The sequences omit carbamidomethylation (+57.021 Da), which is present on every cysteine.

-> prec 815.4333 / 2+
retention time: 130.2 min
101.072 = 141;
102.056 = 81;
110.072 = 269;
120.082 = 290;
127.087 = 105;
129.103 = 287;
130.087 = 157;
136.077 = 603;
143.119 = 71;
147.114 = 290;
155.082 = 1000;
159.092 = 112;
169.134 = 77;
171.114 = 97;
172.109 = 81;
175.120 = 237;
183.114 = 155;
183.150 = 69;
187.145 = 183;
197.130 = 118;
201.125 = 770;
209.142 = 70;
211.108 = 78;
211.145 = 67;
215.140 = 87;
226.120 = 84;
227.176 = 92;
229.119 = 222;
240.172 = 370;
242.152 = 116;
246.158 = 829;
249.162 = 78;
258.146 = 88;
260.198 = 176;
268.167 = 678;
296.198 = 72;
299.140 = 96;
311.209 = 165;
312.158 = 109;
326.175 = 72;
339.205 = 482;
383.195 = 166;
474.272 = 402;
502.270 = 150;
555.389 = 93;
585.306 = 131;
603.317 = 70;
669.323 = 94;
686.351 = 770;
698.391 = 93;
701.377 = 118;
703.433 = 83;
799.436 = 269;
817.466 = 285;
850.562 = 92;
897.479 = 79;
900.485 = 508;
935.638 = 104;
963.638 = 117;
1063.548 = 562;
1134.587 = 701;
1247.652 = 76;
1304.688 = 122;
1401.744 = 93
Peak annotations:
  175.120 y1
  246.158 y2
  474.272 y4
  686.351 y6
  799.436 y7
  900.485 y8
  1063.548 y9
  1134.587 y10
  1304.688 y12
  1401.744 y13
  701.377 y13(2+)
  229.119 b2
  326.175 b3
  383.195 b4
  669.323 y6-NH3
  211.108 b2-H2O
  201.125 a2
  127.087 internal-PG-CO
  143.119 internal-GI-CO
  155.082 internal-PG
  171.114 internal-GI
  183.150 internal-IP-CO
  187.145 internal-TI-CO
  197.130 internal-TI-H2O
  211.145 internal-IP
  215.140 internal-TI
  242.152 internal-GIA
  268.167 internal-IPG
  339.205 internal-PGIA
  502.270 internal-PGIAY
  603.317 internal-PGIAYT
  136.077 imm. Y
Suggested sequence: DIPGIAYTIPDLDAR [almost certain]
Elemental formula: C73H116N18O24
Bonds covered: 11 of 14
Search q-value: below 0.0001
Precursor neutral mass: 1628.852 Da

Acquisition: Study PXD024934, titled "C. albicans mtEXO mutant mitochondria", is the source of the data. The biological material was derived from Candida albicans. Conditions of this sample: material: isolated mitochondria; extract: FASP trypsin digest. Proteins were cut into peptides with trypsin. Spectra were acquired by HCD fragmentation; the instrument was LTQ Orbitrap Elite.